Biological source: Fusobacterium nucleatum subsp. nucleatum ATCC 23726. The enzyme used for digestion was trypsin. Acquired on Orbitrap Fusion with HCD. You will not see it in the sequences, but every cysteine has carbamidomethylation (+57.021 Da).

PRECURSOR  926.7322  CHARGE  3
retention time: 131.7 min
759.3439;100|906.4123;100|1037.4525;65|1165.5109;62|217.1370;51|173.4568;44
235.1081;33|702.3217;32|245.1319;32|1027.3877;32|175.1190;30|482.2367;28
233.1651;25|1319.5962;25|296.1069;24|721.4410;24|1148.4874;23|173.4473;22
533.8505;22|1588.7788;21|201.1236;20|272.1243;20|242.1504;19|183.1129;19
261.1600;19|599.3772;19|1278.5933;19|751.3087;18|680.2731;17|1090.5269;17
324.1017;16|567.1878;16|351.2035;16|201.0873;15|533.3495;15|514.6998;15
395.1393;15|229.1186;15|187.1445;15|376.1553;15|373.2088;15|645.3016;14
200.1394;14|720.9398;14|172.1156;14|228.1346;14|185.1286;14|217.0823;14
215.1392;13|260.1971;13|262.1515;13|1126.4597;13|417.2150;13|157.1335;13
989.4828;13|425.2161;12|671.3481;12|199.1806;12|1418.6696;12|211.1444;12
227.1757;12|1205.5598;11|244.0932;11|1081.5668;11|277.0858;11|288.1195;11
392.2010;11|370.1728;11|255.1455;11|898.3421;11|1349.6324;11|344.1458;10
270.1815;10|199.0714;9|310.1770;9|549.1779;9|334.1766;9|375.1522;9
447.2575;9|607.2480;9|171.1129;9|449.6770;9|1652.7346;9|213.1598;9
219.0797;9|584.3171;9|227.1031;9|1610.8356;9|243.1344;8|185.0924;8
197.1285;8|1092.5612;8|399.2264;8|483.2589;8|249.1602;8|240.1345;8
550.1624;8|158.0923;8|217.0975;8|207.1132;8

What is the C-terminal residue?
Residue: arginine (R).

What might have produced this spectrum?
{"CYAGDIAM[+15.9949]EVSSEAIQMFGGYGYSR": "near certain"}

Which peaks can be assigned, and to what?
[(158.0923, "y1-NH3"), (175.1190, "y1"), (244.0932, "AGD internal"), (262.1515, "y2"), (288.1195, "SEA internal"), (296.1069, "a2"), (324.1017, "b2"), (375.1522, "SSEA internal"), (376.1553, "M[+15.9949]EV internal"), (395.1393, "b3"), (425.2161, "y3"), (482.2367, "y4"), (549.1779, "b5-H2O"), (567.1878, "b5"), (645.3016, "y5"), (680.2731, "b6"), (702.3217, "y6"), (751.3087, "b7"), (759.3439, "y7"), (898.3421, "b8"), (906.4123, "y8"), (1027.3877, "b9"), (1037.4525, "y9"), (1126.4597, "b10"), (1148.4874, "y10-NH3"), (1165.5109, "y10"), (1278.5933, "y11"), (1349.6324, "y12"), (1652.7346, "y15")]

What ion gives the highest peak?
m/z 759.3439 is assigned as y7, that is, the last 7 residues (GGYGYSR), charge 1+.

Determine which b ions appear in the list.
b2, b3, b5, b6, b7, b8, b9 and b10.

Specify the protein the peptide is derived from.
Acyl-CoA dehydrogenase, C-terminal domain protein (acdA, D5REL3), residues 319 to 343.

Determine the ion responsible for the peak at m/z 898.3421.
The ion at m/z 898.3421 is b8, corresponding to the first 8 residues (CYAGDIAM), charge 1+.